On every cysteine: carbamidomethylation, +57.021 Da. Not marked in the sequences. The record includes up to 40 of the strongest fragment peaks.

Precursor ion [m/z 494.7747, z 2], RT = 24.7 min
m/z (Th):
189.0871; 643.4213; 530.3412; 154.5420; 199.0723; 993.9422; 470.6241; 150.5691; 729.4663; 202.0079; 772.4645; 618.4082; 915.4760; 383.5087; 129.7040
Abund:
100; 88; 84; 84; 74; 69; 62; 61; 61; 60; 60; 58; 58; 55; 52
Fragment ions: y4 at 530.3412, y5 at 643.4213, y6 at 772.4645, b2-H2O at 199.0723, a2 at 189.0871
Candidates, best first:
1. DTELAK[Carbamyl]LR (low)
Precursor neutral mass: 987.535 Da

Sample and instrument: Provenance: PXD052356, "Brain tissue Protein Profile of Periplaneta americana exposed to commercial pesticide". The sample material stems from Periplaneta americana. The sample: material: brain tissue; treatment: commercial pesticide (Laxman Rekha). Peptides were produced with trypsin as the protease. Recorded with HCD fragmentation (instrument: Q Exactive).